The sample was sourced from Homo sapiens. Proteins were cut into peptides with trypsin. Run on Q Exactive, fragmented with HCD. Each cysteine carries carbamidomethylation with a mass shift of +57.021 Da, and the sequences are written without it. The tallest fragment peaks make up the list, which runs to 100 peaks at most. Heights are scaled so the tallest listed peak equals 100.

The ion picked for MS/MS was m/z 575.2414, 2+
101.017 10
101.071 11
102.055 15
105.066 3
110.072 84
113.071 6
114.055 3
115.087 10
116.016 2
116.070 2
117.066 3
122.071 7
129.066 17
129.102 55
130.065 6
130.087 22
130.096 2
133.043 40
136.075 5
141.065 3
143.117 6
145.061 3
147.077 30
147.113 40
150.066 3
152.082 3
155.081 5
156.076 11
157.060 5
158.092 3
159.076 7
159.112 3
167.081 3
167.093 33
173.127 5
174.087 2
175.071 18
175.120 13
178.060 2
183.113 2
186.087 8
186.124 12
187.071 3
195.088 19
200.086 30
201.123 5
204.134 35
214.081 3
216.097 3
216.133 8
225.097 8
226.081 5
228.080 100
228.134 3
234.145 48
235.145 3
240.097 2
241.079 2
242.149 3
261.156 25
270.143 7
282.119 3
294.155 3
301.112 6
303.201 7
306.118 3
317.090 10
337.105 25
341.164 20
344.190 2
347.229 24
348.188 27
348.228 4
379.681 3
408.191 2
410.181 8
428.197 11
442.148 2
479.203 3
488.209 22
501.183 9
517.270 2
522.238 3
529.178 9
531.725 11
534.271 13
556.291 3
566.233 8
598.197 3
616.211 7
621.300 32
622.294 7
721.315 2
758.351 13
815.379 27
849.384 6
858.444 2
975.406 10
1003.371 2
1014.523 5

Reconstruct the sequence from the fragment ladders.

With m/z 575.2414 and charge 2+, the precursor has a neutral mass of 1148.468 Da.

y fragments, read from the C-terminus, starting with one water and one proton (19.018):
y1 147.113: +128.095 = K
y2 204.134: +57.021 = G
y3 261.156: +57.022 = G
y4 348.188: +87.032 = S
y5 534.271: +186.083 = W
y6 621.300: +87.029 = S
y7 758.351: +137.051 = H
y8 815.379: +57.028 = G
y9 975.406: +160.027 = C(+57.02)
Gap between the last y ion and the whole peptide (MH+): 174.07 = maybe S + S

b ladder as read from the N-terminus, with a proton (1.007) as the base:
b2 175.071: +174.064 = maybe S + S
b(n) 529.178: +354.107 = a stretch that the mass alone does not identify
b(n) 616.211: +87.033 = S
b(n) 1003.371: +387.160 = a stretch that the mass alone does not identify
Difference between MH+ less water and the last b ion: 128.09 = K

Partial sequence: [174.064]CGHSWSGGK.

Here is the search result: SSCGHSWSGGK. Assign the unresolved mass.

Gap 174.064 -> SS (174.064)
The whole peptide comes to 1148.467 Da, against 1148.468 measured.

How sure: 0.99
Explained peaks: 147.113 y(1), 204.134 y(2), 261.156 y(3), 348.188 y(4), 534.271 y(5), 621.300 y(6), 758.351 y(7), 379.681 y(7)++, 815.379 y(8), 408.191 y(8)++, 975.406 y(9), 488.209 y(9)++, 531.725 y(10)++, 175.071 b(2), 529.178 b(5), 616.211 b(6), 1003.371 b(10), 129.102 y(1)-H2O, 130.087 y(1)-NH3, 186.124 y(2)-H2O, 479.203 y(9)-H2O++, 157.060 b(2)-H2O, 317.090 b(3)-H2O, 598.197 b(6)-H2O, 147.077 a(2), 501.183 a(5), 566.233 precursor-H2O++, 282.119 int(GHS), 442.148 int(SCGH), 110.072 imm H, 133.043 imm C(cam)